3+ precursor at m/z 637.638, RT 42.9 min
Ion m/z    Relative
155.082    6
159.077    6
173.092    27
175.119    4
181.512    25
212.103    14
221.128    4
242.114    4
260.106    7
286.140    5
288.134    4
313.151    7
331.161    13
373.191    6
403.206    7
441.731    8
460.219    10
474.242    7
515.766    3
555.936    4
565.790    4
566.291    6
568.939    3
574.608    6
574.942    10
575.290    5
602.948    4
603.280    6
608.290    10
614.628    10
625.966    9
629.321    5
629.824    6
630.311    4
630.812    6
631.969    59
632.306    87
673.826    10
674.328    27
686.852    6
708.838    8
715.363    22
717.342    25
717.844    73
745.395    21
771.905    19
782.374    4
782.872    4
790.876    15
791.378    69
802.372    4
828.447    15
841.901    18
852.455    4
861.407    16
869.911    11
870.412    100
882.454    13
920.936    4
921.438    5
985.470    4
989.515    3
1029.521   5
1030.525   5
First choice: ATGTFSSETFHIGTAGGNR
Estimated confidence: confident
Other candidates: none
Modified residues: none
Calculated monoisotopic mass: 1909.8919 Da
Intensity explained: 41%
Bond coverage: 14 of 18
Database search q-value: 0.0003
Order taken from the database: A1-T2, G3-T4, G16-N18
Peak identities:
175.119  y1 +R
403.206  y4 +GGN
474.242  y5 +A
575.290  y6 +T
632.306  y7 +G
745.395  y8 +I
882.454  y9 +H
441.731  y9²⁺
1029.521  y10 +F
565.790  y11²⁺ +T
630.311  y12²⁺ +E
673.826  y13²⁺ +S
717.342  y14²⁺ +S
790.876  y15²⁺ +F
869.911  y17²⁺ +GT
173.092  b2 +AT
331.161  b4 +GT
155.082  b2-H2O
212.103  b3-H2O
313.151  b4-H2O
460.219  b5-H2O
631.969  prec-NH3³⁺
159.077  internal-TG
630.812  y12²⁺ iso1
1030.525  y10 iso1

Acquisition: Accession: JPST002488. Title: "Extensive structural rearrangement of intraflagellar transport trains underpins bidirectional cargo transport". The sample material stems from Chlamydomonas reinhardtii. The sample: strain: CC-4422 (dhc1b-3, mt+); genotype: dhc1b-3 temperature-sensitive dynein-2 heavy chain mutant; material: cilia; treatment: 34 °C for 10 hours, in situ DSSO cross-linking; medium: Tris-acetate-phosphate (TAP); extract: DSSO cross-linked peptides, size exclusion chromatography fraction; fraction: SEC B12. The protein sample was treated with trypsin for digestion. Acquisition was done on Orbitrap Eclipse.